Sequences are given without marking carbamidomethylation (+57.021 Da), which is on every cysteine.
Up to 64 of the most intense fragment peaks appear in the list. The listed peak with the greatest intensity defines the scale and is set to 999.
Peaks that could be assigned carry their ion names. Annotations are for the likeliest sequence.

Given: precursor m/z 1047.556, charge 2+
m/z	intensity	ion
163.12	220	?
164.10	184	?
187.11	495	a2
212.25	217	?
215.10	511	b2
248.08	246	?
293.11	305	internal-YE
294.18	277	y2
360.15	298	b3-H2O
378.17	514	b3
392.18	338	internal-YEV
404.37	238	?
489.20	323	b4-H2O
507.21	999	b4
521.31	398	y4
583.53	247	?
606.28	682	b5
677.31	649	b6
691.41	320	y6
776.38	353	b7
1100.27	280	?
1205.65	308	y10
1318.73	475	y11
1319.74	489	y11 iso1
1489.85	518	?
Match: [+42.0106]-TAYEVAVLEQEKAVVQFK 85%
Mods: acetylation on the N-terminus | Formula: C96H152N22O30 | Backbone bonds with an ion: 10 of 17 | Order not fixed by the main ion series: T1-A2, E9-K12, A13-V14, V15-Q16, F17-K18

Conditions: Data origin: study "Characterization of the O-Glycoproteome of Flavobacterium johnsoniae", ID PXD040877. Sampled organism(s): Flavobacterium johnsoniae UW101. The peptides result from digestion with trypsin. What were the spectra measured on? Orbitrap Fusion Lumos.